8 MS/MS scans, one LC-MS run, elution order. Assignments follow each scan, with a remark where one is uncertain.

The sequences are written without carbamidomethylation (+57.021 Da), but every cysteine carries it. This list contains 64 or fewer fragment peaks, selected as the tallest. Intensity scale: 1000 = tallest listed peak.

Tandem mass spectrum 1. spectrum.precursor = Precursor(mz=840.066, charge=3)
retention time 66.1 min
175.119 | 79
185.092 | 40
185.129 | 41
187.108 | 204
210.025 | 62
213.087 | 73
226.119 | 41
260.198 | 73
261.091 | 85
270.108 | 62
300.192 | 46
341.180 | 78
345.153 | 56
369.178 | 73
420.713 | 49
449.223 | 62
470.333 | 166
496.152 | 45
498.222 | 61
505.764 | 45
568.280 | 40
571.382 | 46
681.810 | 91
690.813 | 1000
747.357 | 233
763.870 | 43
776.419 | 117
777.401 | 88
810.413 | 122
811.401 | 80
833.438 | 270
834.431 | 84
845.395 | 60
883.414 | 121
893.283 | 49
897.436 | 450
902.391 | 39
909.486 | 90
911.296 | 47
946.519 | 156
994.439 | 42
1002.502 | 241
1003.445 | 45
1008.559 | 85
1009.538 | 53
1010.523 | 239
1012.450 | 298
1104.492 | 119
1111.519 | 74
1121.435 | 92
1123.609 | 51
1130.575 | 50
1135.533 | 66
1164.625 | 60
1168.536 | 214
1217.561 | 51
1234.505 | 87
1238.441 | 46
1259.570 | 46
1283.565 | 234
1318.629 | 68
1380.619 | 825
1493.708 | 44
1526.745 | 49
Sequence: AIGNETLEYGCDAILGPGM[Oxidation]NLHR at M+1 (prob. 70%) / AIGNETLEYGCDAILGP[Oxidation]GMNLHR at M+1 (prob. 15%)
The doubt is over which residue is modified.
Protein: Exo-1,4-beta glucosidase (PBR_0352, D8DY03)
Assignments (top candidate):
175.119 | 79 = y1+
185.092 | 40 = ?
185.129 | 41 = b2+
187.108 | 204 = ?
210.025 | 62 = ?
213.087 | 73 = ?
226.119 | 41 = ?
260.198 | 73 = ?
261.091 | 85 = ?
270.108 | 62 = ?
300.192 | 46 = ?
341.180 | 78 = ?
345.153 | 56 = ?
369.178 | 73 = ?
420.713 | 49 = y7++
449.223 | 62 = y8++
470.333 | 166 = ?
496.152 | 45 = ?
498.222 | 61 = ?
505.764 | 45 = y9++
568.280 | 40 = b6-H2O+
571.382 | 46 = ?
681.810 | 91 = ?
690.813 | 1000 = ?
747.357 | 233 = ?
763.870 | 43 = y14++
776.419 | 117 = y7-CH4SO+
777.401 | 88 = ?
810.413 | 122 = ?
811.401 | 80 = ?
833.438 | 270 = y8-CH4SO+
834.431 | 84 = ?
845.395 | 60 = y15++
883.414 | 121 = ?
893.283 | 49 = ?
897.436 | 450 = y8+
902.391 | 39 = ?
909.486 | 90 = ?
911.296 | 47 = ?
946.519 | 156 = y9-CH4SO+
994.439 | 42 = ?
1002.502 | 241 = ?
1003.445 | 45 = ?
1008.559 | 85 = ?
1009.538 | 53 = ?
1010.523 | 239 = y9+
1012.450 | 298 = ?
1104.492 | 119 = ?
1111.519 | 74 = ?
1121.435 | 92 = ?
1123.609 | 51 = y10+
1130.575 | 50 = ?
1135.533 | 66 = ?
1164.625 | 60 = ?
1168.536 | 214 = ?
1217.561 | 51 = ?
1234.505 | 87 = ?
1238.441 | 46 = ?
1259.570 | 46 = ?
1283.565 | 234 = ?
1318.629 | 68 = ?
1380.619 | 825 = ?
1493.708 | 44 = ?
1526.745 | 49 = ?

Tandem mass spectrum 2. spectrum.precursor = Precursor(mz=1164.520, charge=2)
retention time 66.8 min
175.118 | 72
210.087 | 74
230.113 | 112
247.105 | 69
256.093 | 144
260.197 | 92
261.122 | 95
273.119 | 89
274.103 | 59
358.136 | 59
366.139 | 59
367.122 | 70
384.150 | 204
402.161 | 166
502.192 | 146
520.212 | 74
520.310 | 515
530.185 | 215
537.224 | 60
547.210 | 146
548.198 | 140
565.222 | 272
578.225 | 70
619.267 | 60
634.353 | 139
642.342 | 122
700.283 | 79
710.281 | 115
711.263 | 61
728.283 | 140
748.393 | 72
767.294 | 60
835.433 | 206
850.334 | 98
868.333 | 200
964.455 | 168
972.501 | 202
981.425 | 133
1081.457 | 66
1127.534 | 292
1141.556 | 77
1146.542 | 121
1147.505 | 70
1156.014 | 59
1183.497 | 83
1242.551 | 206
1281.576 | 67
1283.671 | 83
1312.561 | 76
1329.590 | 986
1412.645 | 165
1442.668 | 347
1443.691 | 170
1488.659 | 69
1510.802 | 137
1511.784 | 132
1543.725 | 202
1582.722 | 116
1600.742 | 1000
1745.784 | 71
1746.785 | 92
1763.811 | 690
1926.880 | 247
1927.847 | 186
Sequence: N[Deamidated]GTQYYGTISDYESNNPYIK (prob. 98%)
Protein: Putative lipoprotein (PBR_1496, D8DTR2)
Assignments:
175.118 | 72 = ?
210.087 | 74 = ?
230.113 | 112 = internal TQ
247.105 | 69 = ?
256.093 | 144 = b3-H2O+
260.197 | 92 = y2+
261.122 | 95 = internal PY
273.119 | 89 = ?
274.103 | 59 = b3+
358.136 | 59 = ?
366.139 | 59 = ?
367.122 | 70 = ?
384.150 | 204 = b4-H2O+
402.161 | 166 = b4+
502.192 | 146 = ?
520.212 | 74 = ?
520.310 | 515 = y4+
530.185 | 215 = ?
537.224 | 60 = a5+
547.210 | 146 = b5-H2O+
548.198 | 140 = b5-NH3+
565.222 | 272 = b5+
578.225 | 70 = ?
619.267 | 60 = ?
634.353 | 139 = y5+
642.342 | 122 = ?
700.283 | 79 = ?
710.281 | 115 = b6-H2O+
711.263 | 61 = b6-NH3+
728.283 | 140 = b6+
748.393 | 72 = y6+
767.294 | 60 = b7-H2O+
835.433 | 206 = y7+
850.334 | 98 = ?
868.333 | 200 = b8-H2O+
964.455 | 168 = y8+
972.501 | 202 = ?
981.425 | 133 = b9-H2O+
1081.457 | 66 = ?
1127.534 | 292 = y9+
1141.556 | 77 = ?
1146.542 | 121 = ?
1147.505 | 70 = ?
1156.014 | 59 = parent-NH3++
1183.497 | 83 = b11-H2O+
1242.551 | 206 = y10+
1281.576 | 67 = ?
1283.671 | 83 = ?
1312.561 | 76 = y11-NH3+
1329.590 | 986 = y11+
1412.645 | 165 = ?
1442.668 | 347 = y12+
1443.691 | 170 = ?
1488.659 | 69 = ?
1510.802 | 137 = ?
1511.784 | 132 = ?
1543.725 | 202 = y13+
1582.722 | 116 = y14-H2O+
1600.742 | 1000 = y14+
1745.784 | 71 = y15-H2O+
1746.785 | 92 = y15-NH3+
1763.811 | 690 = y15+
1926.880 | 247 = y16+
1927.847 | 186 = ?

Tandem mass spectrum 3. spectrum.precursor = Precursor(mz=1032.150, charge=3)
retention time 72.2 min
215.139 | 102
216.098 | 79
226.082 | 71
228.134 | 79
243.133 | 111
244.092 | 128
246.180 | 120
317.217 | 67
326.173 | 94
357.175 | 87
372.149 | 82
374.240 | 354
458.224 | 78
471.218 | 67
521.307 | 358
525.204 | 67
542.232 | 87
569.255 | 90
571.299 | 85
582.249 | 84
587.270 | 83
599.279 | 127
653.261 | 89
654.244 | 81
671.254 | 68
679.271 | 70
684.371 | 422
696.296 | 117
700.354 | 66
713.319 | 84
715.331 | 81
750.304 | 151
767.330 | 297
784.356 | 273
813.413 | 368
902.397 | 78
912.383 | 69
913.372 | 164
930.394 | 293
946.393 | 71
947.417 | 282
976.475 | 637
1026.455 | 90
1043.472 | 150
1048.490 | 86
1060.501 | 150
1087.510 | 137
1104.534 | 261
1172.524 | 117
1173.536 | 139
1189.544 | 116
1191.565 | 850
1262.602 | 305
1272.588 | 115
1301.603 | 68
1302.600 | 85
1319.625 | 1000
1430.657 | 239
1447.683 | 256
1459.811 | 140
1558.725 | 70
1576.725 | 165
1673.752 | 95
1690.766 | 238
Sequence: LENNQNAYLETLNEQGASQYEYFGAVK at M+1 (prob. 99%)
Protein: DUF6850 domain-containing protein (PBR_0433, D8DUF3)
Assignments:
215.139 | 102 = a2+
216.098 | 79 = internal SQ
226.082 | 71 = internal EN-H2O
228.134 | 79 = internal LN
243.133 | 111 = b2+
244.092 | 128 = internal EN
246.180 | 120 = y2+
317.217 | 67 = y3+
326.173 | 94 = ?
357.175 | 87 = b3+
372.149 | 82 = internal NEQ
374.240 | 354 = y4+
458.224 | 78 = internal ETLN
471.218 | 67 = b4+
521.307 | 358 = y5+
525.204 | 67 = ?
542.232 | 87 = ?
569.255 | 90 = ?
571.299 | 85 = ?
582.249 | 84 = b5-NH3+
587.270 | 83 = ?
599.279 | 127 = b5+
653.261 | 89 = ?
654.244 | 81 = ?
671.254 | 68 = ?
679.271 | 70 = ?
684.371 | 422 = y6+
696.296 | 117 = b6-NH3+
700.354 | 66 = ?
713.319 | 84 = b6+
715.331 | 81 = ?
750.304 | 151 = ?
767.330 | 297 = b7-NH3+
784.356 | 273 = b7+
813.413 | 368 = y7+
902.397 | 78 = ?
912.383 | 69 = ?
913.372 | 164 = ?
930.394 | 293 = b8-NH3+
946.393 | 71 = ?
947.417 | 282 = b8+
976.475 | 637 = y8+
1026.455 | 90 = ?
1043.472 | 150 = b9-NH3+
1048.490 | 86 = ?
1060.501 | 150 = b9+
1087.510 | 137 = y9-NH3+
1104.534 | 261 = y9+
1172.524 | 117 = b10-NH3+
1173.536 | 139 = b10-NH3+ isotope
1189.544 | 116 = b10+
1191.565 | 850 = y10+
1262.602 | 305 = y11+
1272.588 | 115 = b11-H2O+
1301.603 | 68 = y12-H2O+
1302.600 | 85 = y12-NH3+
1319.625 | 1000 = y12+
1430.657 | 239 = y13-NH3+
1447.683 | 256 = y13+
1459.811 | 140 = ?
1558.725 | 70 = y14-H2O+
1576.725 | 165 = y14+
1673.752 | 95 = y15-NH3+
1690.766 | 238 = y15+

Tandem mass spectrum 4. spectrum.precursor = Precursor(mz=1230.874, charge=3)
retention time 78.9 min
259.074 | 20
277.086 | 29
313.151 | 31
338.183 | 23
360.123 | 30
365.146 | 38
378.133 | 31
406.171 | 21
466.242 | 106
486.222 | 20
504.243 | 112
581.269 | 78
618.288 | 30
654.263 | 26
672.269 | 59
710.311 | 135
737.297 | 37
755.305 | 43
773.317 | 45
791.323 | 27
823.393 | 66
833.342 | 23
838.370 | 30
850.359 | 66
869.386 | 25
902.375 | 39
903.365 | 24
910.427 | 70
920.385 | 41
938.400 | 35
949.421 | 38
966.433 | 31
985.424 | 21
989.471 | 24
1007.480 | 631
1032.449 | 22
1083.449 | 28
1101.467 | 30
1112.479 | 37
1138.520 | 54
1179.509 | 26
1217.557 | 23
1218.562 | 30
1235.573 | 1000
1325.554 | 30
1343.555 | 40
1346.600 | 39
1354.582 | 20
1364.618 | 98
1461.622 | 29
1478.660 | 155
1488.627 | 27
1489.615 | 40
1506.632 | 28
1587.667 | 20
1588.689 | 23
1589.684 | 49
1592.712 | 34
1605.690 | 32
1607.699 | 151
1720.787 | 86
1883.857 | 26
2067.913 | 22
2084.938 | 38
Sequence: EM[Oxidation]TPNTTFYNQYVSNYLENEPMPSIEDQYR at M+1 (prob. 98%)
Protein: Peptidase, M16 family (PBR_1208, D8DZ96)
Assignments:
259.074 | 20 = b2-H2O+
277.086 | 29 = b2+
313.151 | 31 = internal TPN
338.183 | 23 = y2+
360.123 | 30 = b3-H2O+
365.146 | 38 = internal SNY
378.133 | 31 = b3+
406.171 | 21 = internal YNQ
466.242 | 106 = y3+
486.222 | 20 = internal LENE
504.243 | 112 = y8++
581.269 | 78 = y4+
618.288 | 30 = y10++
654.263 | 26 = ?
672.269 | 59 = b6-H2O+
710.311 | 135 = y5+
737.297 | 37 = ?
755.305 | 43 = ?
773.317 | 45 = b7-H2O+
791.323 | 27 = b7+
823.393 | 66 = y6+
833.342 | 23 = ?
838.370 | 30 = ?
850.359 | 66 = ?
869.386 | 25 = ?
902.375 | 39 = ?
903.365 | 24 = ?
910.427 | 70 = y7+
920.385 | 41 = b8-H2O+
938.400 | 35 = b8+
949.421 | 38 = ?
966.433 | 31 = ?
985.424 | 21 = ?
989.471 | 24 = y8-H2O+
1007.480 | 631 = y8+
1032.449 | 22 = ?
1083.449 | 28 = b9-H2O+
1101.467 | 30 = b9+
1112.479 | 37 = ?
1138.520 | 54 = y9+
1179.509 | 26 = ?
1217.557 | 23 = y10-H2O+
1218.562 | 30 = y10-H2O+ isotope
1235.573 | 1000 = y10+
1325.554 | 30 = b11-H2O+
1343.555 | 40 = b11+
1346.600 | 39 = y11-H2O+
1354.582 | 20 = ?
1364.618 | 98 = y11+
1461.622 | 29 = y12-NH3+
1478.660 | 155 = y12+
1488.627 | 27 = ?
1489.615 | 40 = ?
1506.632 | 28 = b12+
1587.667 | 20 = b13-H2O+
1588.689 | 23 = ?
1589.684 | 49 = y13-H2O+
1592.712 | 34 = ?
1605.690 | 32 = b13+
1607.699 | 151 = y13+
1720.787 | 86 = y14+
1883.857 | 26 = y15+
2067.913 | 22 = y17-NH3+
2084.938 | 38 = y17+

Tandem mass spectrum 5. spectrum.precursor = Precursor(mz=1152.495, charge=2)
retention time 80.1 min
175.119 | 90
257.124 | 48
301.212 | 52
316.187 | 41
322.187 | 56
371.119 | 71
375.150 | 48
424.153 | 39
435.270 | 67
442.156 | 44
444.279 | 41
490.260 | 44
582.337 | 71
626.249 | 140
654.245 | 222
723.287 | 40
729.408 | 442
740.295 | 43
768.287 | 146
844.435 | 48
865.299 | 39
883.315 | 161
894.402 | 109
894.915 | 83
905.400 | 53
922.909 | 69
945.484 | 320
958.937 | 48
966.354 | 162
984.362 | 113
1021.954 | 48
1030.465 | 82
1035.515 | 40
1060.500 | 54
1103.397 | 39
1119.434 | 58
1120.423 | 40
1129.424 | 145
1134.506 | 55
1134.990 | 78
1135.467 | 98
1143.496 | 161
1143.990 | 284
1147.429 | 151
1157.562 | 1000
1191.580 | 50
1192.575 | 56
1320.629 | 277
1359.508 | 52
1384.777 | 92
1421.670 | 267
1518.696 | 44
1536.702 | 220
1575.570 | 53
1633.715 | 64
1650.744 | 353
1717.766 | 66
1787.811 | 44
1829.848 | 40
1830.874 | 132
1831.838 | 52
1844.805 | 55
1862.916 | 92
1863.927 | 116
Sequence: T[Formyl]DGSAGHNDTYPDTDFFLFR (prob. 45%) / [Formyl]-TDGSAGHNDTYPDTDFFLFR (prob. 30%) / TDGS[Formyl]AGHNDTYPDTDFFLFR (prob. 10%)
The doubt is over which residue is modified.
Protein: Outer membrane protein (PBR_0331, D8DXY2)
Assignments (top candidate):
175.119 | 90 = y1+
257.124 | 48 = ?
301.212 | 52 = ?
316.187 | 41 = ?
322.187 | 56 = y2+
371.119 | 71 = b4-H2O+
375.150 | 48 = ?
424.153 | 39 = ?
435.270 | 67 = y3+
442.156 | 44 = b5-H2O+
444.279 | 41 = ?
490.260 | 44 = ?
582.337 | 71 = y4+
626.249 | 140 = a7+
654.245 | 222 = b7+
723.287 | 40 = ?
729.408 | 442 = y5+
740.295 | 43 = a8+
768.287 | 146 = b8+
844.435 | 48 = y6+
865.299 | 39 = b9-H2O+
883.315 | 161 = b9+
894.402 | 109 = y14++
894.915 | 83 = ?
905.400 | 53 = ?
922.909 | 69 = y15++
945.484 | 320 = y7+
958.937 | 48 = ?
966.354 | 162 = b10-H2O+
984.362 | 113 = b10+
1021.954 | 48 = y18-NH3++
1030.465 | 82 = y18++
1035.515 | 40 = ?
1060.500 | 54 = y8+
1103.397 | 39 = ?
1119.434 | 58 = a11+
1120.423 | 40 = ?
1129.424 | 145 = b11-H2O+
1134.506 | 55 = ?
1134.990 | 78 = ?
1135.467 | 98 = ?
1143.496 | 161 = parent-H2O++
1143.990 | 284 = parent-NH3++
1147.429 | 151 = b11+
1157.562 | 1000 = y9+
1191.580 | 50 = ?
1192.575 | 56 = ?
1320.629 | 277 = y10+
1359.508 | 52 = b13+
1384.777 | 92 = ?
1421.670 | 267 = y11+
1518.696 | 44 = y12-H2O+
1536.702 | 220 = y12+
1575.570 | 53 = b15+
1633.715 | 64 = y13-NH3+
1650.744 | 353 = y13+
1717.766 | 66 = ?
1787.811 | 44 = y14+
1829.848 | 40 = ?
1830.874 | 132 = ?
1831.838 | 52 = ?
1844.805 | 55 = y15+
1862.916 | 92 = ?
1863.927 | 116 = ?

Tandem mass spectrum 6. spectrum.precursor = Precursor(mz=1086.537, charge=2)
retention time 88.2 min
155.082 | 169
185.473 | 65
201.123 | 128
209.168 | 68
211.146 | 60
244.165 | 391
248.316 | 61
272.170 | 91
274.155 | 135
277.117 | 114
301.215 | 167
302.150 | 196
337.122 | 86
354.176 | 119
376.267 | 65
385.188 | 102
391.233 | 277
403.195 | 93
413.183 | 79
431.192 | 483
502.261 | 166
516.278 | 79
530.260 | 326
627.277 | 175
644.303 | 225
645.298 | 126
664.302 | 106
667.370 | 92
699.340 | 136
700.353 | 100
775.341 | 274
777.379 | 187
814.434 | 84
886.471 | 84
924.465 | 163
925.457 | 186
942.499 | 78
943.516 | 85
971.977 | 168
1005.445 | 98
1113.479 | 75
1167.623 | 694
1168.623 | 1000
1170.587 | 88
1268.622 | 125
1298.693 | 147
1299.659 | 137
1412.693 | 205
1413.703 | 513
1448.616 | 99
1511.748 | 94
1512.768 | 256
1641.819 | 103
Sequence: DIPGFEVNMPQGAFYLFPK at M+2 (prob. 98%)
Protein: Aminotransferase (PBR_1101, D8E011)
Assignments:
155.082 | 169 = ?
185.473 | 65 = ?
201.123 | 128 = a2+
209.168 | 68 = ?
211.146 | 60 = ?
244.165 | 391 = y2+
248.316 | 61 = ?
272.170 | 91 = ?
274.155 | 135 = ?
277.117 | 114 = ?
301.215 | 167 = ?
302.150 | 196 = internal PGF
337.122 | 86 = ?
354.176 | 119 = internal PQGA
376.267 | 65 = ?
385.188 | 102 = ?
391.233 | 277 = y3+
403.195 | 93 = ?
413.183 | 79 = ?
431.192 | 483 = internal PGFE
502.261 | 166 = a5+
516.278 | 79 = ?
530.260 | 326 = b5+
627.277 | 175 = ?
644.303 | 225 = internal PGFEVN
645.298 | 126 = ?
664.302 | 106 = internal PQGAFY
667.370 | 92 = y5+
699.340 | 136 = ?
700.353 | 100 = ?
775.341 | 274 = ?
777.379 | 187 = ?
814.434 | 84 = y6+
886.471 | 84 = ?
924.465 | 163 = ?
925.457 | 186 = y8-NH3+
942.499 | 78 = y8+
943.516 | 85 = ?
971.977 | 168 = ?
1005.445 | 98 = ?
1113.479 | 75 = ?
1167.623 | 694 = y10+
1168.623 | 1000 = y10+ isotope
1170.587 | 88 = ?
1268.622 | 125 = ?
1298.693 | 147 = ?
1299.659 | 137 = ?
1412.693 | 205 = y12+
1413.703 | 513 = y12+ isotope
1448.616 | 99 = ?
1511.748 | 94 = y13+
1512.768 | 256 = ?
1641.819 | 103 = ?

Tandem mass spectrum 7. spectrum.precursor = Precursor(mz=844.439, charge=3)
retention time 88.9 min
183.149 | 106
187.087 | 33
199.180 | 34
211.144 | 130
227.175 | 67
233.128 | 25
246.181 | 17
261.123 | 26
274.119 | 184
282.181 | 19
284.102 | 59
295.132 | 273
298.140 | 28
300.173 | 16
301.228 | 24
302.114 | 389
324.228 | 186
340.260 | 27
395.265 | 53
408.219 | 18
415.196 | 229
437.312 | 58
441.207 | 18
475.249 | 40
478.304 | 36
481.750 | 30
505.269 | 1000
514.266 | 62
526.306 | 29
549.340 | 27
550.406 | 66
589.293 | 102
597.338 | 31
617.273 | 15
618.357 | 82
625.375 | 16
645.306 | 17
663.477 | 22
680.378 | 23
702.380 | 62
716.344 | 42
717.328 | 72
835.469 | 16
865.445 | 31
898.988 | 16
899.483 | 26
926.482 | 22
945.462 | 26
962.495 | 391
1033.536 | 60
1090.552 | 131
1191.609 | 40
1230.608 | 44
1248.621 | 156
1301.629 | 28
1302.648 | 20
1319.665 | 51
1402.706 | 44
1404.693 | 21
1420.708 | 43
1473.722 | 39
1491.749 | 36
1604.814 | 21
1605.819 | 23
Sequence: DWLVMAPILATAGTGAPYINGGDVK at M+1 (prob. 99%)
Protein: TonB-dependent receptor, plug (PBR_0181, D8DZX4)
Assignments:
183.149 | 106 = internal PI-CO
187.087 | 33 = ?
199.180 | 34 = internal IL-CO
211.144 | 130 = internal PI
227.175 | 67 = internal IL
233.128 | 25 = internal PY-CO
246.181 | 17 = y2+
261.123 | 26 = internal PY
274.119 | 184 = a2+
282.181 | 19 = internal API
284.102 | 59 = b2-H2O+
295.132 | 273 = ?
298.140 | 28 = ?
300.173 | 16 = internal WL
301.228 | 24 = ?
302.114 | 389 = b2+
324.228 | 186 = internal PIL
340.260 | 27 = ?
395.265 | 53 = internal APIL
408.219 | 18 = ?
415.196 | 229 = b3+
437.312 | 58 = ?
441.207 | 18 = ?
475.249 | 40 = y5+
478.304 | 36 = ?
481.750 | 30 = y9++
505.269 | 1000 = ?
514.266 | 62 = b4+
526.306 | 29 = ?
549.340 | 27 = ?
550.406 | 66 = ?
589.293 | 102 = y6+
597.338 | 31 = ?
617.273 | 15 = ?
618.357 | 82 = ?
625.375 | 16 = ?
645.306 | 17 = b5+
663.477 | 22 = ?
680.378 | 23 = ?
702.380 | 62 = y7+
716.344 | 42 = b6+
717.328 | 72 = ?
835.469 | 16 = ?
865.445 | 31 = y8+
898.988 | 16 = y19-H2O++
899.483 | 26 = y19-NH3++
926.482 | 22 = b8+
945.462 | 26 = y9-NH3+
962.495 | 391 = y9+
1033.536 | 60 = y10+
1090.552 | 131 = y11+
1191.609 | 40 = y12+
1230.608 | 44 = y13-H2O+
1248.621 | 156 = y13+
1301.629 | 28 = ?
1302.648 | 20 = ?
1319.665 | 51 = y14+
1402.706 | 44 = y15-H2O+
1404.693 | 21 = ?
1420.708 | 43 = y15+
1473.722 | 39 = y16-H2O+
1491.749 | 36 = y16+
1604.814 | 21 = y17+
1605.819 | 23 = y17+ isotope

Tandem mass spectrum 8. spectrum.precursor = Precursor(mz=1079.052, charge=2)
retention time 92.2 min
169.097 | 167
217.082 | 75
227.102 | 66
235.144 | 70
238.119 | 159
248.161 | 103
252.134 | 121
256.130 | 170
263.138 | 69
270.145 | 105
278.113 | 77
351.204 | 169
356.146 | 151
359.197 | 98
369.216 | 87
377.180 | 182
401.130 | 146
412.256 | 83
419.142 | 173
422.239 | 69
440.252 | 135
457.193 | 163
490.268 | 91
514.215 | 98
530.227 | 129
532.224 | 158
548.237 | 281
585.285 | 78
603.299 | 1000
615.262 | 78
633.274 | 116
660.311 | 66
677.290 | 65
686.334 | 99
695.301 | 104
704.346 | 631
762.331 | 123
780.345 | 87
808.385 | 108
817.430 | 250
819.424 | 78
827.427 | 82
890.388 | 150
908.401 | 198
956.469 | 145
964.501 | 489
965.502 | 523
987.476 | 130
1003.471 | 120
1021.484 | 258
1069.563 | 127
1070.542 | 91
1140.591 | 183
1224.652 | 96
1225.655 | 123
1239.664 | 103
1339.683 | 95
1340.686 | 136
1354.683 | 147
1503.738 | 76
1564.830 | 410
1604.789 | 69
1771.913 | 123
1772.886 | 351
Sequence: VYNTNPIDVALEFESLGFK at M+1 (prob. 98%)
Protein: 1-(5-phosphoribosyl)-5-[(5-phosphoribosylamino)methylideneamino] imidazole-4-carboxamide isomerase (hisA, D8DY86)
Assignments:
169.097 | 167 = ?
217.082 | 75 = ?
227.102 | 66 = ?
235.144 | 70 = a2+
238.119 | 159 = ?
248.161 | 103 = ?
252.134 | 121 = ?
256.130 | 170 = ?
263.138 | 69 = b2+
270.145 | 105 = ?
278.113 | 77 = ?
351.204 | 169 = y3+
356.146 | 151 = ?
359.197 | 98 = ?
369.216 | 87 = ?
377.180 | 182 = b3+
401.130 | 146 = ?
412.256 | 83 = ?
419.142 | 173 = ?
422.239 | 69 = ?
440.252 | 135 = ?
457.193 | 163 = ?
490.268 | 91 = ?
514.215 | 98 = ?
530.227 | 129 = ?
532.224 | 158 = ?
548.237 | 281 = ?
585.285 | 78 = ?
603.299 | 1000 = ?
615.262 | 78 = ?
633.274 | 116 = ?
660.311 | 66 = ?
677.290 | 65 = ?
686.334 | 99 = ?
695.301 | 104 = ?
704.346 | 631 = ?
762.331 | 123 = ?
780.345 | 87 = ?
808.385 | 108 = ?
817.430 | 250 = ?
819.424 | 78 = ?
827.427 | 82 = y7+
890.388 | 150 = ?
908.401 | 198 = ?
956.469 | 145 = y8+
964.501 | 489 = ?
965.502 | 523 = ?
987.476 | 130 = ?
1003.471 | 120 = ?
1021.484 | 258 = ?
1069.563 | 127 = y9+
1070.542 | 91 = ?
1140.591 | 183 = y10+
1224.652 | 96 = ?
1225.655 | 123 = ?
1239.664 | 103 = y11+
1339.683 | 95 = ?
1340.686 | 136 = ?
1354.683 | 147 = y12+
1503.738 | 76 = ?
1564.830 | 410 = y14+
1604.789 | 69 = ?
1771.913 | 123 = ?
1772.886 | 351 = ?

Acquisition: The sample material stems from Segatella baroniae B14. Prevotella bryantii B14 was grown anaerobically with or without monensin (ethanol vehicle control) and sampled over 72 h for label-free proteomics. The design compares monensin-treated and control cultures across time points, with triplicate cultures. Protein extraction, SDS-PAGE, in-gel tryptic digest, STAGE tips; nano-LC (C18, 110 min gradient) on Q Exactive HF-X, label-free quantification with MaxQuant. Sample details: strain: B14; material: cells; medium: M2-B. Protease: trypsin. Fragmentation = HCD.